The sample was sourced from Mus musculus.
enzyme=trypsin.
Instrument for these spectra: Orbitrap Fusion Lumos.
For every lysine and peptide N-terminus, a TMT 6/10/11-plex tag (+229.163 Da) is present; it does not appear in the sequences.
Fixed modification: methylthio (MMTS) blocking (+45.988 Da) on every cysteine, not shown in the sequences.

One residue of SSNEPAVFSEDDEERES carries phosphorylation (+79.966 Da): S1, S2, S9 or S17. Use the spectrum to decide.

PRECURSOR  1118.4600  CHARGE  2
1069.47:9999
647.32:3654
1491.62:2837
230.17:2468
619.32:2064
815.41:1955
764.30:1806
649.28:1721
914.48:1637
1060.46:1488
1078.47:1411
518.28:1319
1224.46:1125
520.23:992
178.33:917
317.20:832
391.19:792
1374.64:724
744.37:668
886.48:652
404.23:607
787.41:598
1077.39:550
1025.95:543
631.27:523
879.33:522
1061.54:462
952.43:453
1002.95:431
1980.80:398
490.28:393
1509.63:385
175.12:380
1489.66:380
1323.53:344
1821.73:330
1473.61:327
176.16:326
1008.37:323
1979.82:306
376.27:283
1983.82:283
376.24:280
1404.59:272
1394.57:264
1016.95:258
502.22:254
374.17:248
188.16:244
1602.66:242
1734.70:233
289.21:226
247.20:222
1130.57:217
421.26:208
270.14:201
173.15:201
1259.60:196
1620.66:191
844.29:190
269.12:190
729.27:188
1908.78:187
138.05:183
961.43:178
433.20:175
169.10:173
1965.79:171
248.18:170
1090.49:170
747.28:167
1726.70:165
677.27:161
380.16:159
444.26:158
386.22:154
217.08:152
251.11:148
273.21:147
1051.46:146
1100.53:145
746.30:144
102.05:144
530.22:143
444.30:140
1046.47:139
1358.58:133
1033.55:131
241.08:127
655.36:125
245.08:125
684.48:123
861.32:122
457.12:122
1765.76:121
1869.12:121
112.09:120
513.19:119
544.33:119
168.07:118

The ion evidence from b_4+ at 647.32, b_6+ at 815.41 and b_7+ at 914.48 matches a modified S9 and not a modification on S2. Fits S9, not S1: b_4+ at 647.32, b_6+ at 815.41 and b_7+ at 914.48. Fits S9, not S17: y_4+ at 520.23, y_5+ at 649.28 and y_6+ at 764.30. site: S9 | peptide: SSNEPAVFS(ph)EDDEERES.

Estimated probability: 99%
Fragment ions:
y_3+	391.19
y_4+	520.23
y_5+	649.28
y_6+	764.30
y_7+	879.33
y_8+	1008.37
b_1+	317.20
b_2+	404.23
b_3+	518.28
b_4+	647.32
b_5+	744.37
b_6+	815.41
b_7+	914.48
b_8+	1061.54
y_2-H2O+	217.08
y_3-NH3+	374.17
y_4-H2O+	502.22
y_5-H2O+	631.27
y_6-H2O+	746.30
y_6-NH3+	747.28
y_7-H2O+	861.32
y_9-H3PO4+	1077.39
y_10-H3PO4+	1224.46
y_11-H3PO4+	1323.53
y_12-H3PO4+	1394.57
y_13-H3PO4+	1491.62
y_14-H3PO4+	1620.66
y_15-H3PO4+	1734.70
y_16-H3PO4+	1821.73
b_2-H2O+	386.22
b_9-H3PO4+	1130.57
b_10-H3PO4+	1259.60
b_11-H3PO4+	1374.64
b_12-H3PO4+	1489.66
b_15-H2O+	1983.82
b_15-H3PO4++	952.43
b_16-H3PO4++	1016.95
a_1+	289.21
a_2+	376.24
a_3+	490.28
a_4+	619.32
a_6+	787.41
a_7+	886.48
a_8+	1033.55
precursor-H3PO4++	1069.47
internal PA	169.10
internal ED	245.08
internal DEER	530.22
imm. E	102.05
imm. R-NH3	112.09
whole tag	230.17